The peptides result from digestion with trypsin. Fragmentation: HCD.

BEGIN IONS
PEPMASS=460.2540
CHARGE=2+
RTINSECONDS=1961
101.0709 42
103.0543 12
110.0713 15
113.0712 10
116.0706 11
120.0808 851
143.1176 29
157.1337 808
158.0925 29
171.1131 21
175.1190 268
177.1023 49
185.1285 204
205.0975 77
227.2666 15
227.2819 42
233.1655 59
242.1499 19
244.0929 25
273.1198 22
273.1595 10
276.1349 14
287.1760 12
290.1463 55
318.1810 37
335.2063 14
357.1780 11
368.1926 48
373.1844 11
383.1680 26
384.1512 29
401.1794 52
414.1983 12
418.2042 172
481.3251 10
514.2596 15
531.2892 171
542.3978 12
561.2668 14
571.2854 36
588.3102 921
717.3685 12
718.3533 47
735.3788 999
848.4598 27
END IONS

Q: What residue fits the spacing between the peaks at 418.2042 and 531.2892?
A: Spacing 113.0850 -> leucine or isoleucine (L/I), residue mass 113.0841.

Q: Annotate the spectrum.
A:
- 175.1190: y1
- 290.1463: y2
- 418.2042: y3
- 531.2892: y4
- 588.3102: y5
- 735.3788: y6
- 368.1926: y6^2
- 848.4598: y7
- 185.1285: b2
- 158.0925: y1-NH3
- 273.1198: y2-NH3
- 401.1794: y3-NH3
- 514.2596: y4-NH3
- 571.2854: y5-NH3
- 717.3685: y6-H2O
- 718.3533: y6-NH3
- 157.1337: a2
- 143.1176: int. GL-CO
- 171.1131: int. GL
- 177.1023: int. FG-CO
- 205.0975: int. FG
- 242.1499: int. LQ
- 244.0929: int. QD
- 318.1810: int. LFG
- 357.1780: int. LQD
- 414.1983: int. GLQD
- 101.0709: imm Q
- 120.0808: imm F

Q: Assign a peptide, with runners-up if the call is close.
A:
* ALFGLQDR: 99%

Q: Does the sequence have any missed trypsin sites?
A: None.

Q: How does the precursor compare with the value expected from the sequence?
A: The mass error is +1.2 ppm, as the calculated m/z is 460.2534.

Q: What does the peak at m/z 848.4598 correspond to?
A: Identity of m/z 848.4598: y7 - the last 7 residues (LFGLQDR), charge 1+.